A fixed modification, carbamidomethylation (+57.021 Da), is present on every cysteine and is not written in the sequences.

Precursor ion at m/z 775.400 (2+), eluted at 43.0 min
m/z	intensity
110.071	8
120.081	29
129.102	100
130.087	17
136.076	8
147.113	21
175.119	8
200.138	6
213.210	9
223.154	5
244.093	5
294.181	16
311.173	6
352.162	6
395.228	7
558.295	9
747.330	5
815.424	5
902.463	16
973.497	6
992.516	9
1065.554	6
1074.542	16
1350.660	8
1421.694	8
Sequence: KAEFTASGTVYTFK, confident, 99%
Mods: none
Molecular formula: C72H108N16O22
Explained intensity: 85%
Bond coverage: 10 of 13
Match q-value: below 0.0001
Observed mass: 1548.785 Da
What each peak is:
ion	m/z
immonium F	120.081
y1-H2O	129.102
y1-NH3	130.087
immonium Y	136.076
y1	147.113
b2	200.138
y2	294.181
b3-H2O	311.173
y3	395.228
y4	558.295
y7	815.424
y8	902.463
y9	973.497
b10	992.516
y10	1074.542
y12	1350.660
y13	1421.694

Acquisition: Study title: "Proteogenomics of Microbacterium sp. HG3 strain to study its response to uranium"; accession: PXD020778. Sampled organism(s): Microbacterium sp. Sample details: strain: HG3. Proteins were digested with trypsin. Instrument for these spectra: Q Exactive HF.